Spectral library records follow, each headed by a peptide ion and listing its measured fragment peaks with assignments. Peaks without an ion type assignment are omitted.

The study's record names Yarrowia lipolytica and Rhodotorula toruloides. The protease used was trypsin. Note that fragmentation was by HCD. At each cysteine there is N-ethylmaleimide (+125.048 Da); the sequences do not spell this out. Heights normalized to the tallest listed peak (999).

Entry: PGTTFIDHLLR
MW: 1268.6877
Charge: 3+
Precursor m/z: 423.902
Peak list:
110.071 / 370 H immonium
120.080 / 335 F immonium
127.086 / 108 a2
155.082 / 220 b2
175.120 / 228 y1
269.677 / 442 y4 2+
288.202 / 295 y2
401.290 / 410 y3
417.901 / 657 parent-H2O 3+
457.267 / 355 y7 2+
498.787 / 331 y8-H2O 2+
504.240 / 146 b5
507.787 / 274 y8 2+
538.349 / 762 y4
558.313 / 258 y9 2+
577.822 / 336 y10-H2O 2+
586.824 / 581 y10 2+
653.376 / 999 y5
766.464 / 708 y6
913.529 / 492 y7
How sure: very likely, 85%
Next best: PGTTFIDHILR [long shot, 10%]

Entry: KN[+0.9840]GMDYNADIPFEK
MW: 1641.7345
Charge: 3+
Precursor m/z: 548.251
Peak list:
120.080 / 31 F immonium
129.101 / 67 y1-H2O
136.075 / 293 Y immonium
147.112 / 49 y1
217.133 / 44 int PF-CO
245.127 / 58 int PF
258.144 / 61 y2-H2O
260.641 / 98 y4 2+
276.155 / 86 y2
278.113 / 51 int YN
374.170 / 121 int PFE
412.665 / 55 b7 2+
419.122 / 27 int N[+0.9840]GMD
423.224 / 70 y3
432.191 / 67 b4
448.184 / 35 b8 2+
497.185 / 71 b9-NH3 2+
502.266 / 28 y4-H2O
505.698 / 32 b9 2+
520.276 / 999 y4
529.210 / 30 b5-H2O
633.360 / 253 y5
710.281 / 292 b6
748.387 / 413 y6
807.299 / 39 b7-NH3
819.424 / 216 y7
824.323 / 283 b7
895.364 / 38 b8
933.467 / 52 y8
993.362 / 306 b9-NH3
1010.387 / 214 b9
1106.445 / 36 b10-NH3
How sure: very likely, 95%

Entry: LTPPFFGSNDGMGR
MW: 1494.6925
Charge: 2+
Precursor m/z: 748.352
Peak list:
187.143 / 11 a2
420.201 / 18 y4
592.760 / 49 y11 2+
641.286 / 999 y12 2+
691.810 / 11 y13 2+
793.325 / 24 y8
940.392 / 30 y9
1087.461 / 17 y10
1184.514 / 55 y11
1281.567 / 33 y12
How sure: near certain, 99%